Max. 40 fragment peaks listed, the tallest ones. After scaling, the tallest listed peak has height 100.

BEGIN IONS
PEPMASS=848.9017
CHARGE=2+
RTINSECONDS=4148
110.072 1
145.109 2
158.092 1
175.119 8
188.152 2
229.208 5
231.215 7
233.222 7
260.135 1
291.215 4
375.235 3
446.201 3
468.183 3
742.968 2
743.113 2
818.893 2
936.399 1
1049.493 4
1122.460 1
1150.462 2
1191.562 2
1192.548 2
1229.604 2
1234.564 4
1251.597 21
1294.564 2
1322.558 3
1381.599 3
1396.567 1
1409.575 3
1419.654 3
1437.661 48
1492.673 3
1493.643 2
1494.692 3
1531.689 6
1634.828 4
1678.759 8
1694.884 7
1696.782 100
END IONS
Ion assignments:
- 175.119: y1 +R
- 375.235: y3 +SI
- 1251.597: y10
- 1437.661: y12 +AD
- 260.135: b1 +[iTRAQ4plex]-D
- 446.201: b3 +AD
- 1322.558: b10
- 158.092: y1-NH3
- 1234.564: y10-NH3
- 1419.654: y12-H2O
- 1294.564: a10
- 1696.782: precursor
- 145.109: whole tag
Top hit: [iTRAQ4plex]-DADSYQYLAESIR + a sodium ion in place of a proton (+21.982 Da) (site open) - 0.40
Observed mass: 1695.789 Da

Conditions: Species: Neisseria gonorrhoeae. Sample conditions: material: cells; medium: GC agar; time: 20 h growth; extract: whole-cell lysate, tryptic peptides; itraq channels: reference strain ATCC 49226 (114) and three cephalosporin-resistant clinical isolates (115, 116, 117). enzyme=trypsin. Spectra from Q Exactive.